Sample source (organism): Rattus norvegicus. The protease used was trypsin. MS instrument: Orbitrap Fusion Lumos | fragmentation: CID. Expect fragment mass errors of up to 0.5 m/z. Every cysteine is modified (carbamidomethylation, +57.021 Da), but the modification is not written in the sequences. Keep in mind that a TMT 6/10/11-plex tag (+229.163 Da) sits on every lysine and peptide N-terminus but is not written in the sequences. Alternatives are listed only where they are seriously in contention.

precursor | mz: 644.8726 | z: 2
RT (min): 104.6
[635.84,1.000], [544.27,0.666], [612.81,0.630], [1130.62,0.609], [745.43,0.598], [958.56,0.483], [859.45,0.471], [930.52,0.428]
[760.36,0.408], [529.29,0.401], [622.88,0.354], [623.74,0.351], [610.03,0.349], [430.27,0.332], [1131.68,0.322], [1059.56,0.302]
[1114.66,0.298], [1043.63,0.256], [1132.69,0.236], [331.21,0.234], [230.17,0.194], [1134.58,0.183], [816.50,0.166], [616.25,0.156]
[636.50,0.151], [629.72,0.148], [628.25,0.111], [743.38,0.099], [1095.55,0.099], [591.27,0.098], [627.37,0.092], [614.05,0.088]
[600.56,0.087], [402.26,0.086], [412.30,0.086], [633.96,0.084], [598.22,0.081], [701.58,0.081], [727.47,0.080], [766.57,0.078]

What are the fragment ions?
- 635.84: parent-H2O^2+
- 544.27: y5
- 745.43: b5
- 958.56: y9
- 859.45: y8
- 930.52: b7
- 760.36: y7
- 529.29: b3
- 430.27: b2
- 1114.66: b9
- 1043.63: b8
- 331.21: b1
- 816.50: b6
- 616.25: b4
- 743.38: y7-NH3
- 402.26: a2
- 412.30: b2-H2O
- 727.47: b5-H2O

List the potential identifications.
TVVSEANLAR
Posterior probability: 99%
Lower-ranked matches: none in contention

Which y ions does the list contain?
y5, y7, y8 and y9.